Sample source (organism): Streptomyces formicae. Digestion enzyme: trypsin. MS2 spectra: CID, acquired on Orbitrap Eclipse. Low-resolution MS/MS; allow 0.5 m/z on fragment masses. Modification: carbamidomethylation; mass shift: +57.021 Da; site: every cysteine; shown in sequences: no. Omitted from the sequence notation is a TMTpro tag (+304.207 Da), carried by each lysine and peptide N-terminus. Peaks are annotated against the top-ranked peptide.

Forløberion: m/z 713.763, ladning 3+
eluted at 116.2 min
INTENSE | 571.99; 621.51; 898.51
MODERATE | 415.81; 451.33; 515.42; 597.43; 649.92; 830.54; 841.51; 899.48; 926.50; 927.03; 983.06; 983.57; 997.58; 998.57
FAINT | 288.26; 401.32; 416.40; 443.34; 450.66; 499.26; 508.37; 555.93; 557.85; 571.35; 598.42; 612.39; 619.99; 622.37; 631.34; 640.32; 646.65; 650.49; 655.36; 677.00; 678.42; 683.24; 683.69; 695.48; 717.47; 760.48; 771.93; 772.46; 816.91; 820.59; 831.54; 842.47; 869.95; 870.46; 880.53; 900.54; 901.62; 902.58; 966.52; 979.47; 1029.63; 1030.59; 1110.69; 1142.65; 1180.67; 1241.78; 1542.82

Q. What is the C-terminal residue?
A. Arginine [R].

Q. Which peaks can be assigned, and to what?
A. 288.26 [y2+]; 401.32 [y3+]; 597.43 [y5+]; 841.51 [y7+]; 898.51 [y8+]; 997.58 [y9+]; 1110.69 [y10+]; 555.93 [y10++]; 619.99 [y11++]; 717.47 [b4+]; 830.54 [b5+]; 415.81 [b5++]; 901.62 [b6+]; 451.33 [b6++]; 1029.63 [b7+]; 515.42 [b7++]; 1142.65 [b8+]; 571.99 [b8++]; 1241.78 [b9+]; 621.51 [b9++]; 649.92 [b10++]; 771.93 [b12++]; 820.59 [b13++]; 869.95 [b14++]; 926.50 [b15++]; 983.57 [b16++]; 880.53 [y8-H2O+]; 598.42 [y5+ M+1]; 831.54 [b5+ M+1]; 842.47 [y7+ M+1]; 899.48 [y8+ M+1]; 902.58 [b6+ M+1]; 998.57 [y9+ M+1]; 1030.59 [b7+ M+1]

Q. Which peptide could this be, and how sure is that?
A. ILDAIAQLVGEDPVLLR
Confidence: very high, 99%

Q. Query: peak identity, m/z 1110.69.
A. At m/z 1110.69 the ion is y10+, which denotes the last 10 residues (LVGEDPVLLR), charge 1+.